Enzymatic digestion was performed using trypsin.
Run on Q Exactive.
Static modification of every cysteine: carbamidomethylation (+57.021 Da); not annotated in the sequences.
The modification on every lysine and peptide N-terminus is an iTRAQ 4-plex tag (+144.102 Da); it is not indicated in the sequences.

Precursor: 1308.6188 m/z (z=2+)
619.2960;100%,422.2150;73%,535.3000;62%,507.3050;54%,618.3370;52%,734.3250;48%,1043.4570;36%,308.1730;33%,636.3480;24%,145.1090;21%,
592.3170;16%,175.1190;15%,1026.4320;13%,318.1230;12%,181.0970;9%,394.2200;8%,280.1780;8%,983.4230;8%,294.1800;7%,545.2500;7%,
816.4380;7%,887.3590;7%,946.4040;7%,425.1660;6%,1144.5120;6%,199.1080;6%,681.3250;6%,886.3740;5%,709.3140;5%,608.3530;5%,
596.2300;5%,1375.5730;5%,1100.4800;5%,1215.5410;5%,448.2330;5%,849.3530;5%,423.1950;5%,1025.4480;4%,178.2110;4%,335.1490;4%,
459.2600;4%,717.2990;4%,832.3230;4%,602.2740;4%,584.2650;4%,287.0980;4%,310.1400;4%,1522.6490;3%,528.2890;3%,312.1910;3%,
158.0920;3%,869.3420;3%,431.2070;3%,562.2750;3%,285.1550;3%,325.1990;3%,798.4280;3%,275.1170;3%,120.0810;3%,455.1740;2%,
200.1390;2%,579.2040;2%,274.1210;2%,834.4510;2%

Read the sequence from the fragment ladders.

From precursor m/z 1308.6188 and charge 2+, the neutral mass comes to 2615.223 Da.

y ions in order from the C-terminus, measured from water plus a proton (19.018):
y1 175.1190: +156.1012 = R
y2 335.1490: +160.0300 = C(+57.02)
y3 448.2330: +113.0840 = L/I
y4 562.2750: +114.0420 = N
y5 619.2960: +57.0210 = G
y6 734.3250: +115.0290 = D
y7 849.3530: +115.0280 = D
y8 946.4040: +97.0510 = P
y9 1043.4570: +97.0530 = P
y10 1144.5120: +101.0550 = T
y11 1215.5410: +71.0290 = A
y12 1375.5730: +160.0320 = C(+57.02)
y13 1522.6490: +147.0760 = F
Intact peptide (MH+) less the final y ion: 1093.58 = a gap, left open

Starting from a proton (1.007), the b series reads from the N-terminus:
b1 308.1730: +307.1657 = Y with the terminal +144.10
b2 422.2150: +114.0420 = N
b3 535.3000: +113.0850 = L/I
b4 636.3480: +101.0480 = T
b6 834.4510: +198.1030 = a gap that could be P + T

Given the precursor mass, the b ion at 834.4510 and the y ion at 1522.6490 break bonds that are 260.14 apart: a gap that could be F + L/I, or L/I + M(+15.99)

So far the sequence reads YNLT<198.1030><260.14>FCATPPDDGNLCR, with masses in place of the unread parts. Leu and Ile weigh the same, so both are written L.

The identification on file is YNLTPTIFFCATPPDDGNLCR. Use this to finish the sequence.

- PT: calculated 198.100, observed 198.1030
- IF: calculated 260.152, observed 260.14
Whole peptide: calculated 2615.227 Da, measured 2615.223.

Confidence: confident
Peak annotations:
imm F: 120.0810
intact tag: 145.1090
y1-NH3: 158.0920
y1: 175.1190
TP-H2O internal: 181.0970
TP internal: 199.1080
LC internal: 274.1210
a1: 280.1780
GNL internal: 285.1550
DGN internal: 287.0980
LTP-H2O internal: 294.1800
b1: 308.1730
PPD internal: 310.1400
LTP internal: 312.1910
y2-NH3: 318.1230
y2: 335.1490
a2: 394.2200
b2: 422.2150
PPDD internal: 425.1660
y3-NH3: 431.2070
y3: 448.2330
FFC internal: 455.1740
PTIF internal: 459.2600
a3: 507.3050
b3: 535.3000
y4-NH3: 545.2500
y4: 562.2750
PPDDGN internal: 596.2300
y5-NH3: 602.2740
a4: 608.3530
b4-H2O: 618.3370
y5: 619.2960
b4: 636.3480
y6-NH3: 717.2990
y6: 734.3250
b6-H2O: 816.4380
y7-NH3: 832.3230
b6: 834.4510
y7: 849.3530
y8: 946.4040
y9-H2O: 1025.4480
y9-NH3: 1026.4320
y9: 1043.4570
y10: 1144.5120
y11: 1215.5410
y12: 1375.5730
y13: 1522.6490